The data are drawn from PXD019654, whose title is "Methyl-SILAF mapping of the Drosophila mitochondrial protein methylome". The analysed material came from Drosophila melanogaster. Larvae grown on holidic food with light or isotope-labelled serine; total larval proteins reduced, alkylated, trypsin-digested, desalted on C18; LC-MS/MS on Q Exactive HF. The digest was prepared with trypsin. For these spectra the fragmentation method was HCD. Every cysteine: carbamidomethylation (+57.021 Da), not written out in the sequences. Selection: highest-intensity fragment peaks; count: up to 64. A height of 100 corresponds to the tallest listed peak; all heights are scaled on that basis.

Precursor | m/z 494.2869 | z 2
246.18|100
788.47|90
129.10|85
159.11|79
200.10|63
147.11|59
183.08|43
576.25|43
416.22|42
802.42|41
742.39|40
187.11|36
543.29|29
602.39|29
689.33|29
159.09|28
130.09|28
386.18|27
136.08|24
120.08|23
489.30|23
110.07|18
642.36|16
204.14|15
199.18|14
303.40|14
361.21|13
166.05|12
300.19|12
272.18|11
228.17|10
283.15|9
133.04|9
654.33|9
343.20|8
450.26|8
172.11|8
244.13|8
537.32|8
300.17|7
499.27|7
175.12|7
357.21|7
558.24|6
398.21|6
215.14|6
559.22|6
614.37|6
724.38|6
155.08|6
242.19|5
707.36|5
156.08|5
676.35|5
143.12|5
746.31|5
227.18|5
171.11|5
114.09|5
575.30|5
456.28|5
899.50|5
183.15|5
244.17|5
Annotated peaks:
mz,ion
147.11,y1+ +K
246.18,y2+ +V
361.21,y3+ +D
489.30,y4+ +K
602.39,y5+ +L
788.47,y6+ +W
200.10,b2+ +AQ
386.18,b3+ +W
499.27,b4+ +L
742.39,b6+ +KD
129.10,y1-H2O+
130.09,y1-NH3+
228.17,y2-H2O+
343.20,y3-H2O+
899.50,y7-NH3+
450.26,y7-NH3++
183.08,b2-NH3+
724.38,b6-H2O+
172.11,a2+
242.19,internal LK
244.13,internal KD
272.18,internal WL-CO
300.17,internal WL
357.21,internal LKD
456.28,internal LKDV
543.29,internal WLKD
159.09,immonium W
Best hit: AQWLKDVK - high
Modifications: none
Error: +4.4 ppm
Share of listed intensity explained: 58%
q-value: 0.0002